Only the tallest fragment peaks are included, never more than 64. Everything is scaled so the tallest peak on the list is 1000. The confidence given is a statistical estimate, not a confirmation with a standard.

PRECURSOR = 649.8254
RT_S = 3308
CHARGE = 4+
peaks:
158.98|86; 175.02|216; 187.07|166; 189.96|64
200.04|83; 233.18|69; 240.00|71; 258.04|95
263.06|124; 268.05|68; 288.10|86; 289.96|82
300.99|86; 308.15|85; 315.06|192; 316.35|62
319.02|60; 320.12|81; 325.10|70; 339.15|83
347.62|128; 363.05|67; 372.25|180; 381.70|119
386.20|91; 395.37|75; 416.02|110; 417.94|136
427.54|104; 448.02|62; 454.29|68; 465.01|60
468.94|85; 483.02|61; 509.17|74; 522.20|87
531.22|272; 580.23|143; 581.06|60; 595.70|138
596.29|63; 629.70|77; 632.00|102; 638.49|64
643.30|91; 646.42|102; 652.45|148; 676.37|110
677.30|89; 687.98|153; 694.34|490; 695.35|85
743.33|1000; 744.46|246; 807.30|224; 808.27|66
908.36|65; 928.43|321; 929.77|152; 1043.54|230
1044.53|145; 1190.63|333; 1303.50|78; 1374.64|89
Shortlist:
1. IGHSNANITGEQALFDGQPDLKDR (prob. 99%)
Elemental formula: C110H174N34O39 | Precursor error: +1.8 ppm | Bond coverage: 15 of 23 | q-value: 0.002 | Observed mass: 2595.272 Da | Residues whose order the peaks leave open: I1-H3, S4-N5, G10-Q12, G17-Q18, L21-D23
Peaks accounted for: y1 at 175.02 | b3 at 308.15 | b7^2 at 347.62 | y6^2 at 372.25 | b5 at 509.17 | y9^2 at 522.20 | y4 at 531.22 | b6 at 580.23 | b6 13C at 581.06 | y10^2 at 595.70 | b13-H2O^2 at 638.49 | y5 at 646.42 | y11^2 at 652.45 | y12^2 at 687.98 | b7 at 694.34 | b7 13C at 695.35 | y6 at 743.33 | y6 13C at 744.46 | b8 at 807.30 | b8 13C at 808.27 | b9 at 908.36 | y8 at 928.43 | y9 at 1043.54 | y10 at 1190.63 | y11 at 1303.50 | y12 at 1374.64

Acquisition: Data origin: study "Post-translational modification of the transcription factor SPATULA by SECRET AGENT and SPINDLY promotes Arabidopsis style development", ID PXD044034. Source organism: Arabidopsis thaliana. Conditions of this sample: material: inflorescence. enzyme=trypsin. Tandem mass spectra were obtained on Orbitrap Fusion by means of HCD fragmentation. MS2 resolution: low (0.5 m/z tolerance).